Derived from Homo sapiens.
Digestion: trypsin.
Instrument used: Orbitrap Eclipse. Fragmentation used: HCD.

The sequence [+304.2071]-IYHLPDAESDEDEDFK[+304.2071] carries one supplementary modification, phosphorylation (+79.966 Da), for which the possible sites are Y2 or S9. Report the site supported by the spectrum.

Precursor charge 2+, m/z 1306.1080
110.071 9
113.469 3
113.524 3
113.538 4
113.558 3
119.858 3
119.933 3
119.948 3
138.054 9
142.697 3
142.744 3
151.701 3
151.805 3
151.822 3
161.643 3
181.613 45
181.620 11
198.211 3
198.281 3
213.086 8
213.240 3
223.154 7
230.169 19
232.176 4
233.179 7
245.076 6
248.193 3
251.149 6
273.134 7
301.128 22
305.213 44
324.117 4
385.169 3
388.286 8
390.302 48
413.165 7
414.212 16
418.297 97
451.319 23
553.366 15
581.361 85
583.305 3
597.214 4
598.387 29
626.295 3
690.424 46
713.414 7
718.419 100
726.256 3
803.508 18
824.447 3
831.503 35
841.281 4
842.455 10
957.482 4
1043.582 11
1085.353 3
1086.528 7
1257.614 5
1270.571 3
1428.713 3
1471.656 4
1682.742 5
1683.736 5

Ion(s) b3 at 718.419, b4 at 831.503 and b6 at 1043.582: match for S9, no match for Y2. So it is S9: [+304.2071]-IYHLPDAES[+79.9663]DEDEDFK[+304.2071].

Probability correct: 0.99
Ions assigned:
y1: 451.319
y2: 598.387
y3: 713.414
y4: 842.455
y5: 957.482
y6: 1086.528
b1: 418.297
b2: 581.361
b3: 718.419
b4: 831.503
b6: 1043.582
y4-H2O: 824.447
y8-H3PO4: 1270.571
y12-H3PO4: 1682.742
a1: 390.302
a2: 553.366
a3: 690.424
a4: 803.508
internal PD: 213.086
internal HL-CO: 223.154
internal DE: 245.076
internal HL: 251.149
internal YH-CO: 273.134
internal YH: 301.128
internal PDAE: 413.165
internal YHL: 414.212
Imm-H: 110.071
tag ion: 305.213
y12-H3PO4 isotope: 1683.736